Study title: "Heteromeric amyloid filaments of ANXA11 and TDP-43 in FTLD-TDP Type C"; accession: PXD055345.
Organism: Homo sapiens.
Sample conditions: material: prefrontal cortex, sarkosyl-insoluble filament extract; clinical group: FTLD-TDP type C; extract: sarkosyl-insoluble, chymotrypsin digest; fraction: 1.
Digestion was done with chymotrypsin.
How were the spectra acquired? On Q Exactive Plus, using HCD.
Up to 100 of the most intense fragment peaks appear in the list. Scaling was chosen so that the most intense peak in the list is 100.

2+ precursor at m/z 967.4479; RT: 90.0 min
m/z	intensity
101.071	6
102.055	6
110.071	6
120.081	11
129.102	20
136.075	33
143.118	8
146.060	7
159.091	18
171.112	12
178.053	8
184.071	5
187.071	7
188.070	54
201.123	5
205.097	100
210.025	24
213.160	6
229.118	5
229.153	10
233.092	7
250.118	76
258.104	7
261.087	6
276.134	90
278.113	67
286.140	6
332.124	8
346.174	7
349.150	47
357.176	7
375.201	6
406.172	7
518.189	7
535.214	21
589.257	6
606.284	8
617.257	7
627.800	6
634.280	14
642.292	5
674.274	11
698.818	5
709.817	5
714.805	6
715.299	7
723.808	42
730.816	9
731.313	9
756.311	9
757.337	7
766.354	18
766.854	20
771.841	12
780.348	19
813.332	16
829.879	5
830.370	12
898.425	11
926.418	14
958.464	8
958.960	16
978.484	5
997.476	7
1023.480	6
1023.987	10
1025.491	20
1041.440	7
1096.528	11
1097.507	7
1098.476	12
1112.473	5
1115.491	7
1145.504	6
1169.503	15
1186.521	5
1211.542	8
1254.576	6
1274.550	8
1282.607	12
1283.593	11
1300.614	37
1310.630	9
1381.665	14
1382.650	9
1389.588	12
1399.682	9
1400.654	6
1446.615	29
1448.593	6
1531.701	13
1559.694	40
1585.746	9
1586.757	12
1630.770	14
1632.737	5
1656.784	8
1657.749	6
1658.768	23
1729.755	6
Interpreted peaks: 205.097 y1, 276.134 y2, 375.201 y3, 1300.614 y11, 1399.682 y12, 1585.746 y14, 1656.784 y15, 278.113 b2, 349.150 b3, 406.172 b4, 535.214 b5, 634.280 b6, 1274.550 b11, 1389.588 b12, 1446.615 b13, 723.808 b13^2+, 1559.694 b14, 780.348 b14^2+, 1658.768 b15, 829.879 b15^2+, 1282.607 y11-H2O, 1283.593 y11-NH3, 642.292 y11-NH3^2+, 1381.665 y12-H2O, 1382.650 y12-NH3, 261.087 b2-NH3, 332.124 b3-NH3, 518.189 b5-NH3, 617.257 b6-NH3, 714.805 b13-H2O^2+, 715.299 b13-NH3^2+, 771.841 b14-NH3^2+, 250.118 a2, 606.284 a6, 1531.701 a14, 1630.770 a15, 143.118 internal GL-CO, 171.112 internal GL, 187.071 internal GE, 201.123 internal EV-CO, 213.160 internal LV, 229.118 internal EV, 286.140 internal GEV, 357.176 internal AGEV, 756.311 internal PREEED, 102.055 immonium E, 136.075 immonium Y, 159.091 immonium W, 1586.757 y14 13C
First choice: NYAGEVPREEEDGLVAW - very high, 99%
PTMs: none | Formula: C85H124N22O30 | Monoisotopic mass: 1932.8854 Da | Matched intensity: 64% | Cleavages seen: 11 of 16 | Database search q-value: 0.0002 | Protein: NAD-capped RNA hydrolase NUDT12 (NUDT12, Q9BQG2) | Organism: Homo sapiens | Measured neutral mass: 1932.881 Da | Residues the ladder does not order: N1-Y2, P7-E11